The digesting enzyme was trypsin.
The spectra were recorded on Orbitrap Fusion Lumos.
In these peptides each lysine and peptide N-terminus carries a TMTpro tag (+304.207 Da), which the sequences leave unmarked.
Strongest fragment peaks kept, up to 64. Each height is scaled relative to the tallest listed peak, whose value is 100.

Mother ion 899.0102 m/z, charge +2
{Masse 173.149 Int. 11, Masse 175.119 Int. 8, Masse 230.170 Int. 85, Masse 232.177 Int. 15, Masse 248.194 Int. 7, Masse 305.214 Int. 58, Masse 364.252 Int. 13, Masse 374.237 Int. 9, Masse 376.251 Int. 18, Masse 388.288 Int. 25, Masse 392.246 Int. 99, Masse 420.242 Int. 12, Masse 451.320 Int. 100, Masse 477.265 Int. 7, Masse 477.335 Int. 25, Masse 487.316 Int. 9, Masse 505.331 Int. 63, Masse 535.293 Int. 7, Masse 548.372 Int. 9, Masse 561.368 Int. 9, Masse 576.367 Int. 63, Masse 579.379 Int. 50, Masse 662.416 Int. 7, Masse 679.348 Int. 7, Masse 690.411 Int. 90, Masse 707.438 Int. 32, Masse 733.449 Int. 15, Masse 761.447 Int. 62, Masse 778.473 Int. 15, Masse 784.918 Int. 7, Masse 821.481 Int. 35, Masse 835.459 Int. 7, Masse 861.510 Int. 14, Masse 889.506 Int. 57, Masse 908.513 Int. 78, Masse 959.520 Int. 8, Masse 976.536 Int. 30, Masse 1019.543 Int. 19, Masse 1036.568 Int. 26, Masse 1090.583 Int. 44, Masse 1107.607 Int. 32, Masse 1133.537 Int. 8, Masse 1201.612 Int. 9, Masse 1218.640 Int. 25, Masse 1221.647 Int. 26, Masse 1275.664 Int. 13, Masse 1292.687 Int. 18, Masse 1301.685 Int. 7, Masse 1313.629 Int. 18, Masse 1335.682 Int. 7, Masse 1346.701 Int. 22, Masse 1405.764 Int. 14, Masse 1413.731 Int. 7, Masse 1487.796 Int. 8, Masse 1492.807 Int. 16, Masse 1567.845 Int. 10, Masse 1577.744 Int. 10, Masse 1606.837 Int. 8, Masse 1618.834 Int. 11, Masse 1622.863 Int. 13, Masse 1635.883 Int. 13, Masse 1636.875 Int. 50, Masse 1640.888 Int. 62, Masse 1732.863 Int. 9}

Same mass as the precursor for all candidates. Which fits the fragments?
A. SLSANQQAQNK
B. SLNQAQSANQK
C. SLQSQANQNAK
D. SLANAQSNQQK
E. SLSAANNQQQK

D, which is SLANAQSNQQK. Compare the matched b and y ions: 6 for A, 8 for B, 7 for C, 20 for D and 10 for E.

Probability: 99%
Fragment ions:
whole tag 305.214
a1 364.252
b1 392.246
y1 451.320
a2 477.335
b2-18 487.316
b2 505.331
a3 548.372
y2-18 561.368
b3 576.367
y2 579.379
a4 662.416
b4 690.411
y3 707.438
a5 733.449
b5 761.447
y4 821.481
a6 861.510
b6 889.506
y5 908.513
b7-17 959.520
b7 976.536
y6-17 1019.543
y6 1036.568
b8 1090.583
y7 1107.607
b9-17 1201.612
b9 1218.640
y8 1221.647
y9-17 1275.664
y9 1292.687
b10 1346.701
y10 1405.764